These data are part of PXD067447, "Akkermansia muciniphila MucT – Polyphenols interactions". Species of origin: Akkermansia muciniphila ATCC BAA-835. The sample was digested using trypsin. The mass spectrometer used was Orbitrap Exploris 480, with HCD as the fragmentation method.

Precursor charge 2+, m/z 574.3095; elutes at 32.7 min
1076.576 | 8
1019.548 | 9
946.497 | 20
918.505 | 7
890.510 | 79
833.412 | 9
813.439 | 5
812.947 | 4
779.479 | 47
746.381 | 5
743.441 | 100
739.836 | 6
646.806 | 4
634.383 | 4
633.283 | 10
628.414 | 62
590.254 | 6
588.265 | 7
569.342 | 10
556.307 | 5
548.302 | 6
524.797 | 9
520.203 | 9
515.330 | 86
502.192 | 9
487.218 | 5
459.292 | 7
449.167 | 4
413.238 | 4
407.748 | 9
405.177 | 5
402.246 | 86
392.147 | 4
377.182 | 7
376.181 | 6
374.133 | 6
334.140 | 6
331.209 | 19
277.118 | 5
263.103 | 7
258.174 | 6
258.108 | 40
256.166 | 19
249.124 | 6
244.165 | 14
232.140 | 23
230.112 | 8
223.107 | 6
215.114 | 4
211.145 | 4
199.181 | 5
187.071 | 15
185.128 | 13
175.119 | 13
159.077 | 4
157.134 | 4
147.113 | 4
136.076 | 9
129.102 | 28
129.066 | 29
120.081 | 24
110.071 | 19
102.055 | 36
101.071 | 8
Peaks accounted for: y7+ 743.441 | y5+ 515.330 | y4+ 402.246 | y8+ 890.510 | y6+ 628.414 | b3+ 258.108 | imm. E 102.055 | b2+ 129.066 | imm. F 120.081 | y2+ 232.140 | y3+ 331.209 | internal-GE 187.071 | y1+ 175.119 | internal-IA 185.128 | b6+ 633.283 | y9+ 1019.548 | b5+ 520.203 | b5-H2O+ 502.192 | a2+ 101.071 | y10+ 1076.576 | a3+ 230.112 | internal-FD 263.103 | a4+ 377.182 | internal-GEF 334.140 | internal-EFD-H2O 374.133 | internal-EF-CO 249.124 | internal-EF 277.118 | b4+ 405.177 | internal-IA-CO 157.134 | internal-GEFD 449.167 | y2-NH3+ 215.114 | internal-GE-CO 159.077 | internal-EFD 392.147 | internal-DLIA 413.238
Suggested sequence: AGEFDLIAVGR
Reliability: near certain
PTMs: none | Formula: C51H82N14O16 | Calculated monoisotopic mass: 1146.6033 Da | Precursor mass error: +1.0 ppm | Intensity explained: 72% | Backbone bonds with an ion: 10 of 10 | Protein: NADH:flavin oxidoreductase/NADH oxidase (Amuc_1951, B2UNP8) | Residues: 325-335 | Organism: Akkermansia muciniphila | Precursor neutral mass: 1146.604 Da | Stretches of unproven order: none